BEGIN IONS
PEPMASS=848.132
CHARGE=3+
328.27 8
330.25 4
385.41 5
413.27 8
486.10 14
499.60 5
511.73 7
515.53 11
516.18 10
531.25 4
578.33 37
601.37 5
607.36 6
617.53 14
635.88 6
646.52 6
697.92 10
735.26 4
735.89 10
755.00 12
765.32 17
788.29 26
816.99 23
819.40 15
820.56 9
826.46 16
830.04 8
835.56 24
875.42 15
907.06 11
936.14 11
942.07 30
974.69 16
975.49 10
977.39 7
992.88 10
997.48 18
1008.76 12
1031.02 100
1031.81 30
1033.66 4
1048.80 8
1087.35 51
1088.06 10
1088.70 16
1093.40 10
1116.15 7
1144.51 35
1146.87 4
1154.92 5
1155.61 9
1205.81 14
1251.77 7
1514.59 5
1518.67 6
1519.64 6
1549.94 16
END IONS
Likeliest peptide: unknown

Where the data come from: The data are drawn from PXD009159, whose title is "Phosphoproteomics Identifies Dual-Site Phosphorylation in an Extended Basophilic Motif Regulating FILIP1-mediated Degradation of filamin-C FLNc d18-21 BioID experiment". Sample species: Mus musculus. The sample: strain: C2; material: myotubes; treatment: electrical pulse stimulation 4 h; time: differentiation day 4; extract: streptavidin pull-down of biotinylated proteins; mixed conditions: BirA* control, BirA*-FLNc d18-21 with biotin, BirA*-FLNc d18-21 without biotin. The sample was digested using trypsin. Note that the instrument was LTQ Orbitrap Elite. MS2 resolution: low (0.5 m/z tolerance).